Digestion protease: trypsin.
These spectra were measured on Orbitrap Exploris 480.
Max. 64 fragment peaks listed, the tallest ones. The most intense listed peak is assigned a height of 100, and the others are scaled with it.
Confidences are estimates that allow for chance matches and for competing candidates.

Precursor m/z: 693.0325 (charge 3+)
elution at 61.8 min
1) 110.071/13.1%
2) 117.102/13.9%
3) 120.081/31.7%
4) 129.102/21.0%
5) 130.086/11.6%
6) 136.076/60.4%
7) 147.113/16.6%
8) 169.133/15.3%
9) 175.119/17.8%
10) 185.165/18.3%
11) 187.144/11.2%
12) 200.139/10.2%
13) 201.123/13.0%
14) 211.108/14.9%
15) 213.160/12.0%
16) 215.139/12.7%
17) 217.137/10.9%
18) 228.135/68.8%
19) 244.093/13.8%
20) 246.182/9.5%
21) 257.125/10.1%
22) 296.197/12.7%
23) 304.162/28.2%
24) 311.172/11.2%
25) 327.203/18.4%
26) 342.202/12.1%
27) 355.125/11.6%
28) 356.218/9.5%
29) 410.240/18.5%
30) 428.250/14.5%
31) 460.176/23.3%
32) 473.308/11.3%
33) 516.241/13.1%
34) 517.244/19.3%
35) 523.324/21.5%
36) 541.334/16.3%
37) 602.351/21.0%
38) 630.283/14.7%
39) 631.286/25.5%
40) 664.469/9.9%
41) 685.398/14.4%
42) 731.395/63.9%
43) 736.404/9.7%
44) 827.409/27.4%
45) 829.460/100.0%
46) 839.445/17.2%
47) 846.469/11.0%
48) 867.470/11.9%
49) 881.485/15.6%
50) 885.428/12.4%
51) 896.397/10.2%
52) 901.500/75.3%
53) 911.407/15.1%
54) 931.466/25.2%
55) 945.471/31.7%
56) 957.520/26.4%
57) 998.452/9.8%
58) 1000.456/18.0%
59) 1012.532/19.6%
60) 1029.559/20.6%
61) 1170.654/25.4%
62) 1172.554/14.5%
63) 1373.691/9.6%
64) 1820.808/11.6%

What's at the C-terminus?
Residue: lysine (K).

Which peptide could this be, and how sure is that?
* VQVTIYTDQQAVEENLVK (firm)

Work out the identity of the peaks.
901.500 (y8), 228.135 (b2), 731.395 (y6), 136.076 (Imm-Y), 523.324 (b5-H2O), 129.102 (y1-H2O), 602.351 (y5), 1029.559 (y9), 1012.532 (y9-NH3), 410.240 (b4-H2O), 327.203 (b3), 147.113 (y1), 541.334 (b5), 211.108 (b2-NH3), 428.250 (b4), 130.086 (y1-NH3), 473.308 (y4), 200.139 (a2), 1373.691 (y12), 246.182 (y2)